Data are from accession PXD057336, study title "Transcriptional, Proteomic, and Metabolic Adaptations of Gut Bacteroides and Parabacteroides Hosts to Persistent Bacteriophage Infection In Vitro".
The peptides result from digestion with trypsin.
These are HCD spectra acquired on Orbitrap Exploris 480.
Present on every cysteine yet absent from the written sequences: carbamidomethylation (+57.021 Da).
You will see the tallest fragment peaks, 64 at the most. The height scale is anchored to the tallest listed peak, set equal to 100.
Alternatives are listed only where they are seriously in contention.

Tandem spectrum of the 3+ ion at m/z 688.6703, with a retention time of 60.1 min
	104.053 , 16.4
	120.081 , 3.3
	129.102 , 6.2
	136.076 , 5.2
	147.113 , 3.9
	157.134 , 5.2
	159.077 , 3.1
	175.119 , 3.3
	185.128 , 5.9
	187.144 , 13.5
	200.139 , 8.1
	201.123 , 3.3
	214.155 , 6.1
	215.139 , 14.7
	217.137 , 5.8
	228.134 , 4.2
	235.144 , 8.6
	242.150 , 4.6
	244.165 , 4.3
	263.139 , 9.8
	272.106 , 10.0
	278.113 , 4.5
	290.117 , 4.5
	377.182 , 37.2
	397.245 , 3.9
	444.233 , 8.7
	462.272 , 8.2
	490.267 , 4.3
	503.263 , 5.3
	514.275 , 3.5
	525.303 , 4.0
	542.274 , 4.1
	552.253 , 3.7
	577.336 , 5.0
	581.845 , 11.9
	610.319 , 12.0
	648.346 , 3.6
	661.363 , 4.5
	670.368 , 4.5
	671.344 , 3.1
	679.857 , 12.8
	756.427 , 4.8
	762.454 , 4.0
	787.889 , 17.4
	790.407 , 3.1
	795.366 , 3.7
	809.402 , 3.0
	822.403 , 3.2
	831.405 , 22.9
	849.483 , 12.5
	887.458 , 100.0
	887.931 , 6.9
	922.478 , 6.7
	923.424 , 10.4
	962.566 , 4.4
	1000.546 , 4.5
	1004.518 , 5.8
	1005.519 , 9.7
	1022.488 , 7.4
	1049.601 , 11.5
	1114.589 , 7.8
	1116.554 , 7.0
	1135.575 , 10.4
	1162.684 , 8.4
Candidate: ASMISPDFVGHTVAVHN[-17.0265]GNK
Probability: 20%
Not ruled out: ASMISPDFVGHTVAVHNGN[-17.0265]K, probability 20%
Precursor neutral mass: 2062.989 Da
Identified fragments under the best match: 147.113 = y1, 552.253 = y5, 922.478 = y9, 1116.554 = y11, 787.889 = y15++, 831.405 = y16++, 159.077 = b2, 290.117 = b3, 129.102 = y1-H2O, 822.403 = y16-H2O++, 272.106 = b3-H2O, 104.053 = imm M, 120.081 = imm F